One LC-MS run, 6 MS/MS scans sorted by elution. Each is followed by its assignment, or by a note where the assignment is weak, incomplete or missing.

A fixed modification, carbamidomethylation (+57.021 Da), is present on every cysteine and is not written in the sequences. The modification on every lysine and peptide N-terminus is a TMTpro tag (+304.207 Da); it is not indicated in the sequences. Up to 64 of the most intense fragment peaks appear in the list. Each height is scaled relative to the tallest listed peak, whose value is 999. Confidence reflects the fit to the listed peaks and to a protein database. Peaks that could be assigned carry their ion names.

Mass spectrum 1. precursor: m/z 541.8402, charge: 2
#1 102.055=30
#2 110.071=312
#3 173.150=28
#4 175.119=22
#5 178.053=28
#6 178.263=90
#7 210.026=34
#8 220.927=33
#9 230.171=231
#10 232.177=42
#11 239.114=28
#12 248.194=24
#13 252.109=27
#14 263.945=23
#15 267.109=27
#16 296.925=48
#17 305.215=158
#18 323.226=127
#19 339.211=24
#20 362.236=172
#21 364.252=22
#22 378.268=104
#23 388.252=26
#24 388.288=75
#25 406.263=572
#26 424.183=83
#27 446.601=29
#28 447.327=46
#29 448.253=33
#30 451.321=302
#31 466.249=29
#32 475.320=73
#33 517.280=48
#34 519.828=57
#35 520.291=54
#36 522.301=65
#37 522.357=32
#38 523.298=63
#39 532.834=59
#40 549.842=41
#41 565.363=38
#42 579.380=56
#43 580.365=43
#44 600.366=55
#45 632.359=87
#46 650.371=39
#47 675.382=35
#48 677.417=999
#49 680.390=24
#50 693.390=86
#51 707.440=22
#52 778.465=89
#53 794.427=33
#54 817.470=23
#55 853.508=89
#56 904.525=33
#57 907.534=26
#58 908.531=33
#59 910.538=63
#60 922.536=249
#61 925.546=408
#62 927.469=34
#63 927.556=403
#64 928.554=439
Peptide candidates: none found

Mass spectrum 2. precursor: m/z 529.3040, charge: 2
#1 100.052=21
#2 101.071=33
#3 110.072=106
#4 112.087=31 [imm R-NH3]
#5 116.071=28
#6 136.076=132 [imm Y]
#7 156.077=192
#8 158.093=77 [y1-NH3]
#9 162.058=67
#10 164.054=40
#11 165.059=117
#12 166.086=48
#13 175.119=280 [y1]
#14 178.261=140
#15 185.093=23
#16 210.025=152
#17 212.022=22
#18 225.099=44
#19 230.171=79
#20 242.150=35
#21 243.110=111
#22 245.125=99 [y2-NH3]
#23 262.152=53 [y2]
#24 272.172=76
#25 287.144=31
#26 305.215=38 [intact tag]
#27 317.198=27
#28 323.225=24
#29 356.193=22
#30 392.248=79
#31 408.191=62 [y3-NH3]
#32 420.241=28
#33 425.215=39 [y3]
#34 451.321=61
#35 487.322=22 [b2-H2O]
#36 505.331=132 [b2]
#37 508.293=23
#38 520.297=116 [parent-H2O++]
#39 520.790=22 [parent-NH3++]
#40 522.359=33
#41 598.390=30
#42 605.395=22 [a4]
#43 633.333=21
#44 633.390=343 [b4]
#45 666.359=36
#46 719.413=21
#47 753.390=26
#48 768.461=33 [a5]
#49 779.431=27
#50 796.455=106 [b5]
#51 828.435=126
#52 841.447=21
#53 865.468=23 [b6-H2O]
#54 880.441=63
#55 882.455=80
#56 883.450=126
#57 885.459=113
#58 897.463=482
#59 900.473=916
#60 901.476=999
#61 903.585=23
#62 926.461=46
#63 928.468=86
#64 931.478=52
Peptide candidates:
1. LSAGYSR	0.50
2. SLAGYSR	0.05
3. something else	0.45

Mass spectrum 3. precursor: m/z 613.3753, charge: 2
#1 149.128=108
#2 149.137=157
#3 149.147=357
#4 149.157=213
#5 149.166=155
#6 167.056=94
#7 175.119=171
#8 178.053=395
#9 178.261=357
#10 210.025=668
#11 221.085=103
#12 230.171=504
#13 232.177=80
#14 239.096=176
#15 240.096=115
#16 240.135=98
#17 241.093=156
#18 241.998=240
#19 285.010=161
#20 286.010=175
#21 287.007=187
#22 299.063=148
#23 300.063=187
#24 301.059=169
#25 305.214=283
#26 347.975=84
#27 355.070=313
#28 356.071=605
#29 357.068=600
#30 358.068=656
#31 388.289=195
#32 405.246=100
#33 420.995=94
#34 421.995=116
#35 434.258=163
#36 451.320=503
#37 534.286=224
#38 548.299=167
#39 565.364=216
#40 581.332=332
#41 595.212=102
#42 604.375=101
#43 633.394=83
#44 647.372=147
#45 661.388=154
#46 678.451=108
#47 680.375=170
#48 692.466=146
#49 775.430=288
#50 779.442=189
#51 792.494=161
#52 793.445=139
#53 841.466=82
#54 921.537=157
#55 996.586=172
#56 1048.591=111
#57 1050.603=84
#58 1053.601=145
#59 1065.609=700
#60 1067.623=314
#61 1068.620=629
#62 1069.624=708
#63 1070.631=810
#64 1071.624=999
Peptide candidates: not identified

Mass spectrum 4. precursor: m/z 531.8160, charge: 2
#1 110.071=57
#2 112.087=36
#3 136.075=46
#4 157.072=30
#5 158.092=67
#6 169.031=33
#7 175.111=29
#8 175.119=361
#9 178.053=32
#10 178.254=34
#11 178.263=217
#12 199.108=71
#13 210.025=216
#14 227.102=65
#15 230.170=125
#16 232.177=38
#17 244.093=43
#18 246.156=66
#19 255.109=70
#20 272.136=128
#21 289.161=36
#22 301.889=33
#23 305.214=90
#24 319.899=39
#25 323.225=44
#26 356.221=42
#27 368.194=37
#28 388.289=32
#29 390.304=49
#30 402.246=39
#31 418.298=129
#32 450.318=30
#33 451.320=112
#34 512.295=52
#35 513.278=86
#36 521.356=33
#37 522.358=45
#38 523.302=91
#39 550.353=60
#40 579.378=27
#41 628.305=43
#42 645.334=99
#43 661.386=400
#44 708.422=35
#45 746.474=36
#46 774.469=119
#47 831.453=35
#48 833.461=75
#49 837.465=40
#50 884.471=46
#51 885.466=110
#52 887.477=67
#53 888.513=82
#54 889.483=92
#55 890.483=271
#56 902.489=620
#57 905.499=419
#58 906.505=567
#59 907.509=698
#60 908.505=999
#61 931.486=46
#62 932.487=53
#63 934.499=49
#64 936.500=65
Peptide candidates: no reliable match

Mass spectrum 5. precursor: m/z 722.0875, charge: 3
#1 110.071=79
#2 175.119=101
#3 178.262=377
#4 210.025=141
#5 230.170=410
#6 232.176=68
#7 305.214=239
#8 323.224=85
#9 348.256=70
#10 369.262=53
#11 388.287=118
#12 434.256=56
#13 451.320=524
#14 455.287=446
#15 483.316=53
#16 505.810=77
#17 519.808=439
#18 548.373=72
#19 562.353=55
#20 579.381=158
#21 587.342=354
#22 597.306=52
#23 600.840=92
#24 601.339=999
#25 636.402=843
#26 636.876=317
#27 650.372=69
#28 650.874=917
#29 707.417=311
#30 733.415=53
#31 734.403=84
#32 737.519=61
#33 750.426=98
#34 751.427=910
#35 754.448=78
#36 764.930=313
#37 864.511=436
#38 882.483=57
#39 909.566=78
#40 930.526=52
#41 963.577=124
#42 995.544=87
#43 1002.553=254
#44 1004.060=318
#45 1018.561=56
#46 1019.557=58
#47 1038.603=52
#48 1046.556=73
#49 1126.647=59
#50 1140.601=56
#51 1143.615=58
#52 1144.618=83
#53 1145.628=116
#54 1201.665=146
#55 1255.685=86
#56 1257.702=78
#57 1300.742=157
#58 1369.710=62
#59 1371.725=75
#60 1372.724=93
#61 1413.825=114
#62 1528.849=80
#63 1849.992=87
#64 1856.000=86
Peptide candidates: not identified

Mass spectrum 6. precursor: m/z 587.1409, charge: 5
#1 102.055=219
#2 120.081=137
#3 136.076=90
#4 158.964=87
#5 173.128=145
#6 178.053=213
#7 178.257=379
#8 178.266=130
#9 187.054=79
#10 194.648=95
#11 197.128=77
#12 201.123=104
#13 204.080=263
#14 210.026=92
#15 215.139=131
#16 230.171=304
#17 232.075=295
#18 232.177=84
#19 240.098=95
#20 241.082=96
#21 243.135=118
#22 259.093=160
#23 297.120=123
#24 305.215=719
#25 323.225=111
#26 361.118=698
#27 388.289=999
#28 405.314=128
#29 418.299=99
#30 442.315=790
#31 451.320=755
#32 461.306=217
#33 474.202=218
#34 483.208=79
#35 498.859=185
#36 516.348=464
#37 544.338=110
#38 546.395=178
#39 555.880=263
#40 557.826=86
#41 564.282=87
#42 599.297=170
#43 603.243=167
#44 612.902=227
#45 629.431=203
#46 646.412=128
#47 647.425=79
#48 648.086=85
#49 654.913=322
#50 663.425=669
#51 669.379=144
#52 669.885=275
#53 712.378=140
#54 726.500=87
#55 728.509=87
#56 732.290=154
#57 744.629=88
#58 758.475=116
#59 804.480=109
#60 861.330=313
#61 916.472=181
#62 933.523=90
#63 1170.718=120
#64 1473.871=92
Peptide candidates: no confident match

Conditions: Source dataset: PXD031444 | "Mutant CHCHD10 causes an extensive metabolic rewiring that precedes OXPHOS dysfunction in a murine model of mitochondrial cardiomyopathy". This sample is of Mus musculus origin. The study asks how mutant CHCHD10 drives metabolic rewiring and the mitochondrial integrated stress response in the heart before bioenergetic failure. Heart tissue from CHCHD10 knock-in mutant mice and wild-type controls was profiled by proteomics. Sample conditions: material: heart. Protease used: trypsin. Instrument used: Orbitrap Fusion Lumos. Fragmentation used: HCD.